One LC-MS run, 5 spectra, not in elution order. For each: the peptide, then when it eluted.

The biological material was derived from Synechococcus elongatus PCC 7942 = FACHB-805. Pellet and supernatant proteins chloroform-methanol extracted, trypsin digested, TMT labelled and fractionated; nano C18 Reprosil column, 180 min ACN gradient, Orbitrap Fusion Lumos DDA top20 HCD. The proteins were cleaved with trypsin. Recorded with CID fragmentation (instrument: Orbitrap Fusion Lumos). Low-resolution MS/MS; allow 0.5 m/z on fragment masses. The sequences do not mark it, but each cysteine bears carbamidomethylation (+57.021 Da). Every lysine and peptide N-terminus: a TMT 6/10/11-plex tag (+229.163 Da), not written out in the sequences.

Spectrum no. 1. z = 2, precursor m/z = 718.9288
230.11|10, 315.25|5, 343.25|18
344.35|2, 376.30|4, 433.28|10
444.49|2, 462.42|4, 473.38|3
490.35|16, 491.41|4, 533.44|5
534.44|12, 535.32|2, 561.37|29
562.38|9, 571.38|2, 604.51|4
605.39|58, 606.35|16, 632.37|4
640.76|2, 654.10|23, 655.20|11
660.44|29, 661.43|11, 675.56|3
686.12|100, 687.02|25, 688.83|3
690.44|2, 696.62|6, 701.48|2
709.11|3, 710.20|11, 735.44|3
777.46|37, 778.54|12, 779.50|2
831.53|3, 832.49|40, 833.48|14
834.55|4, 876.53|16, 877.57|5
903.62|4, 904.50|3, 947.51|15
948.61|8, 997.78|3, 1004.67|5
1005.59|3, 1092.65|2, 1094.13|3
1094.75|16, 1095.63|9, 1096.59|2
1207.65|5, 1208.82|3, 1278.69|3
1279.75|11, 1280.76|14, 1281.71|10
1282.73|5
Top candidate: LFAVGDATGK, secure
Explained peaks:
- 315.25: a1
- 343.25: b1
- 376.30: y1
- 433.28: y2
- 462.42: a2
- 490.35: b2
- 491.41: b2 iso1
- 533.44: a3
- 534.44: y3
- 535.32: y3 iso1
- 561.37: b3
- 562.38: b3 iso1
- 605.39: y4
- 606.35: y4 iso1
- 632.37: a4
- 660.44: b4
- 661.43: b4 iso1
- 710.20: parent-H2O 2+
- 777.46: y6
- 778.54: y6 iso1
- 832.49: b6
- 833.48: b6 iso1
- 876.53: y7
- 877.57: y7 iso1
- 903.62: b7
- 904.50: b7 iso1
- 947.51: y8
- 948.61: y8 iso1
- 1004.67: b8
- 1005.59: b8 iso1
- 1094.75: y9
- 1095.63: y9 iso1
Eluted at 74.4 min

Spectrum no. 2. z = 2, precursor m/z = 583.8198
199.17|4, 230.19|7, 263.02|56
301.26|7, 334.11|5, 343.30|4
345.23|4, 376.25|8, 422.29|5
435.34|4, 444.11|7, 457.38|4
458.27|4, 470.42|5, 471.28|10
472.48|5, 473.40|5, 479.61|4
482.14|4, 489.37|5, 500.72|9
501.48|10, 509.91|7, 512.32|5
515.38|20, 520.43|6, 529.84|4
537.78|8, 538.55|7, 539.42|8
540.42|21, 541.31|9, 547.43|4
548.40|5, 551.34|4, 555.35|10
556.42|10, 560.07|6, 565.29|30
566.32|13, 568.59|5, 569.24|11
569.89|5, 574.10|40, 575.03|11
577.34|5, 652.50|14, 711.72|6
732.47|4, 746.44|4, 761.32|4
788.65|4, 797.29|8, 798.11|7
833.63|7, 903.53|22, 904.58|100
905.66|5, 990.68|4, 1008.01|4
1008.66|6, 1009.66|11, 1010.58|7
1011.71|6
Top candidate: FLEITAPM[Oxidation], probable
Explained peaks:
- 263.02: y2
- 334.11: y3
- 548.40: y5
- 732.47: b4
- 833.63: b5
- 904.58: b6
- 905.66: b6 iso1
Eluted at 82.4 min

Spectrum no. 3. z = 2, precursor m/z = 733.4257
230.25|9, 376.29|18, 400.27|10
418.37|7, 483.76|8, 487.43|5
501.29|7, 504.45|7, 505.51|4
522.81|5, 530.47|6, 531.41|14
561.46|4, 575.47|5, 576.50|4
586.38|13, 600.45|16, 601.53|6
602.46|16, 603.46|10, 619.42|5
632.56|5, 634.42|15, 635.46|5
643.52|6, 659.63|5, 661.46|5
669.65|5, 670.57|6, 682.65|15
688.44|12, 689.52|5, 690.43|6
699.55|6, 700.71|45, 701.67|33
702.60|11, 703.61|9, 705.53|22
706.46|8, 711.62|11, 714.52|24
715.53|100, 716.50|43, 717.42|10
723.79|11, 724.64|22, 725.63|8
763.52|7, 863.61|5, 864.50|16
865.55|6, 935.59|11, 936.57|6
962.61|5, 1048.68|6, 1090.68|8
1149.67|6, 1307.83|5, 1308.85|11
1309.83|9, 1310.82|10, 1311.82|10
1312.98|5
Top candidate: STLATCVQK, secure
Explained peaks:
- 376.29: y1
- 400.27: b2-H2O
- 418.37: b2
- 487.43: y2-NH3
- 504.45: y2
- 531.41: b3
- 575.47: y8 2+
- 586.38: y3-NH3
- 602.46: b4
- 603.46: y3
- 724.64: parent-H2O 2+
- 763.52: y4
- 863.61: b6
- 864.50: y5
- 865.55: y5 iso1
- 935.59: y6
- 936.57: y6 iso1
- 962.61: b7
- 1048.68: y7
- 1090.68: b8
- 1149.67: y8
Eluted at 60.7 min

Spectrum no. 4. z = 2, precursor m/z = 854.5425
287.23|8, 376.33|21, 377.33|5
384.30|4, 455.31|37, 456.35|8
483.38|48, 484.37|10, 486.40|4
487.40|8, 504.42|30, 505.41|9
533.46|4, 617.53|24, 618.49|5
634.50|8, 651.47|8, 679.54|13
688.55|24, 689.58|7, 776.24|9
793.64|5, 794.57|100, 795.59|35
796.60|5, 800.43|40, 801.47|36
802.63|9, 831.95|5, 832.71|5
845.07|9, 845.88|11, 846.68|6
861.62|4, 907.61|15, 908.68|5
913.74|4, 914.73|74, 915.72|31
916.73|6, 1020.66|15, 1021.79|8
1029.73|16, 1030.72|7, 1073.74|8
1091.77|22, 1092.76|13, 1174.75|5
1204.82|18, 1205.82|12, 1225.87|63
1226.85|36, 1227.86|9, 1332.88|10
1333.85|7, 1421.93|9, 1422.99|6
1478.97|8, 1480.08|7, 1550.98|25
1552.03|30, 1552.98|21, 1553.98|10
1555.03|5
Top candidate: GPVPVDILAIQK, secure
Explained peaks:
- 287.23: b1
- 376.33: y1
- 377.33: y1 iso1
- 384.30: b2
- 455.31: a3
- 483.38: b3
- 484.37: b3 iso1
- 486.40: y2-H2O
- 487.40: y2-NH3
- 504.42: y2
- 505.41: y2 iso1
- 617.53: y3
- 618.49: y3 iso1
- 651.47: a5
- 679.54: b5
- 688.55: y4
- 689.58: y4 iso1
- 794.57: b6
- 795.59: b6 iso1
- 845.88: parent-H2O 2+
- 907.61: b7
- 908.68: b7 iso1
- 914.73: y6
- 915.72: y6 iso1
- 1020.66: b8
- 1021.79: b8 iso1
- 1029.73: y7
- 1030.72: y7 iso1
- 1073.74: b9-H2O
- 1091.77: b9
- 1092.76: b9 iso1
- 1204.82: b10
- 1205.82: b10 iso1
- 1225.87: y9
- 1226.85: y9 iso1
- 1332.88: b11
- 1333.85: b11 iso1
- 1421.93: y11
- 1422.99: y11 iso1
Eluted at 82.3 min

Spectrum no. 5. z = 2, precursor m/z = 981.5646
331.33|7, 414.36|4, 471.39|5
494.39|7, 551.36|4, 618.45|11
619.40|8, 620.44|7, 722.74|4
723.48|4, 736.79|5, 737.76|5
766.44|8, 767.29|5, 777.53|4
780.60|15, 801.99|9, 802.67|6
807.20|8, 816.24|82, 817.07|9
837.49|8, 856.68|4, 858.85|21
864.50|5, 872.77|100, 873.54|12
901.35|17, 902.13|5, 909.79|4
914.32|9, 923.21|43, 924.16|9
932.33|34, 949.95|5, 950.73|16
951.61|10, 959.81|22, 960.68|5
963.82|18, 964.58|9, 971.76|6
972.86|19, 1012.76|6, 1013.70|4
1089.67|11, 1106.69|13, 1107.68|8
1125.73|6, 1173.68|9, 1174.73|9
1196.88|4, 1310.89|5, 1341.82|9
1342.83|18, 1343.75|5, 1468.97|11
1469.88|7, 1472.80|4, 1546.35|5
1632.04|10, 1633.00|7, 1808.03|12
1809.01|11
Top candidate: TYGTNAIRPIGVSAITV, secure
Explained peaks:
- 331.33: b1
- 494.39: b2
- 551.36: b3
- 766.44: b5
- 780.60: b13 2+
- 816.24: b14 2+
- 837.49: b6
- 856.68: y9
- 872.77: b15 2+
- 923.21: b16 2+
- 950.73: b7
- 951.61: b7 iso1
- 972.86: parent-H2O 2+
- 1012.76: y10
- 1013.70: y10 iso1
- 1089.67: b8-NH3
- 1106.69: b8
- 1107.68: b8 iso1
- 1125.73: y11
- 1196.88: y12
- 1310.89: y13
- 1468.97: y15
- 1469.88: y15 iso1
- 1472.80: b12
- 1632.04: y16
- 1633.00: y16 iso1
Eluted at 77.5 min